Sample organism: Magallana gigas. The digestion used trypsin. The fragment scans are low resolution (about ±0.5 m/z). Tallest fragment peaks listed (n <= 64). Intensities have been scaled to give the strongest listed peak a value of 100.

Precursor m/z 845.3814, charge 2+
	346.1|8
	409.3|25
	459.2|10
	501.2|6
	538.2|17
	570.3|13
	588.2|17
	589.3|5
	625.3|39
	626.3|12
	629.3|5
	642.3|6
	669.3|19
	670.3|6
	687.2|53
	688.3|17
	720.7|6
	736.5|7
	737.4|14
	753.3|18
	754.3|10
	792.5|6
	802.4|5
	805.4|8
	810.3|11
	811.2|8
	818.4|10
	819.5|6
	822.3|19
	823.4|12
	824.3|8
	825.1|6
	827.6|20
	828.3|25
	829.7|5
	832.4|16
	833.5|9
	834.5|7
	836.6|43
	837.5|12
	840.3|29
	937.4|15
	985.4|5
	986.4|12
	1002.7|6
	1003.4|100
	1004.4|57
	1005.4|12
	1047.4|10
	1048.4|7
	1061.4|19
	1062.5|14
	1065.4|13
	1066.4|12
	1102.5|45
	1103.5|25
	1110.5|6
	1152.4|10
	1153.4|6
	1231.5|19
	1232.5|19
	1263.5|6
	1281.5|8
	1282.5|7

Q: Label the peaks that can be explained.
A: 409.3 (y3 +SFR), 538.2 (y4 +E), 625.3 (y5 +S), 753.3 (y6 +Q), 840.3 (y7 +S), 1003.4 (y8 +Y), 1102.5 (y9 +V), 1231.5 (y10 +E), 737.4 (y12++ +EL), 346.1 (b3 +TDE), 459.2 (b4 +L), 588.2 (b5 +E), 687.2 (b6 +V), 937.4 (b8 +YS), 1065.4 (b9 +Q), 1152.4 (b10 +S), 1281.5 (b11 +E), 985.4 (y8-H2O), 986.4 (y8-NH3), 570.3 (b5-H2O), 669.3 (b6-H2O), 832.4 (b7-H2O), 1047.4 (b9-H2O), 1263.5 (b11-H2O), 822.3 (y7-H2O or a7), 836.6 (p-H2O++), 589.3 (b5 M+1), 626.3 (y5 M+1), 670.3 (b6-H2O M+1), 688.3 (b6 M+1), 754.3 (y6 M+1), 833.5 (b7-H2O M+1), 1004.4 (y8 M+1), 1103.5 (y9 M+1), 1153.4 (b10 M+1), 1282.5 (b11 M+1)

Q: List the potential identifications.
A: TDELEVYSQSESFR [0.99]

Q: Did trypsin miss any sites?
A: Missed sites: 0.

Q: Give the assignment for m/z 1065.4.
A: That peak, m/z 1065.4, is b9: the first 9 residues (TDELEVYSQ), charge 1+.

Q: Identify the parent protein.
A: Uncharacterized protein (A0A8W8LB85), residues 64 to 77; number of other genes with the same peptide: 2.